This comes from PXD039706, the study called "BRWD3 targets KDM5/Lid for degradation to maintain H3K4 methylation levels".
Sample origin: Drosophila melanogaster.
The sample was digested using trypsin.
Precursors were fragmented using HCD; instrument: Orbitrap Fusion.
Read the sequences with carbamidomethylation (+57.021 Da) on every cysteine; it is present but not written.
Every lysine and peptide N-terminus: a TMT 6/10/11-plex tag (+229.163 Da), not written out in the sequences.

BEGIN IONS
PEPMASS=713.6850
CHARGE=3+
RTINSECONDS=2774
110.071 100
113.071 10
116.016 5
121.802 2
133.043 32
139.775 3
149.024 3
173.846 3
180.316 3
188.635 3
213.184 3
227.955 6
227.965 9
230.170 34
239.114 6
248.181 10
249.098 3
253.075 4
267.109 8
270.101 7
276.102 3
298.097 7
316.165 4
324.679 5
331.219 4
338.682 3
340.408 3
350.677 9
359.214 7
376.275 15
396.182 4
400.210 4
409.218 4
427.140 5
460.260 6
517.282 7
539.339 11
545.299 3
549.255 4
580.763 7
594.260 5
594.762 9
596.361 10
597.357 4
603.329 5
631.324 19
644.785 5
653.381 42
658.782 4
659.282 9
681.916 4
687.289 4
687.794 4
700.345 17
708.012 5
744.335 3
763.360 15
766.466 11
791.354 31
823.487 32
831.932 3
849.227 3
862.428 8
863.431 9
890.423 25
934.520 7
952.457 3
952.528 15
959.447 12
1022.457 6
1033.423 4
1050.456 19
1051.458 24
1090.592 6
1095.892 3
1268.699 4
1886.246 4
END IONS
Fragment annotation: 376.275: y1 | 539.339: y2 | 596.361: y3 | 653.381: y4 | 766.466: y5 | 823.487: y6 | 952.528: y7 | 545.299: y8 2+ | 359.214: b1 | 460.260: b2 | 517.282: b3 | 631.324: b4 | 791.354: b5 | 890.423: b6 | 1050.456: b7 | 594.260: b8 2+ | 658.782: b9 2+ | 687.289: b10 2+ | 934.520: y7-H2O | 1033.423: b7-NH3 | 331.219: a1 | 603.329: a4 | 763.360: a5 | 862.428: a6 | 1022.457: a7 | 708.012: precursor-NH3 3+ | 239.114: int HE-CO | 249.098: int HE-H2O | 267.109: int HE | 270.101: int CH-CO | 298.097: int CH | 427.140: int CHE | 110.071: H immonium | 133.043: C(cam) immonium | 230.170: intact tag | 687.794: b10 2+ isotope | 1051.458: b7 isotope
Peptide: ETGNCVCHEGIGGYK (confidence 99%)
Modified residues: only the fixed ones
Calculated monoisotopic mass: 2138.0291 Da
Mass error: +1.9 ppm
Matched intensity: 72%
Bond coverage: 14 of 14
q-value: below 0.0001
Source protein: Laminin subunit beta-1 (LanB1, P11046)
Location: 1157-1171
Species: Drosophila melanogaster
Precursor neutral mass: 2138.033 Da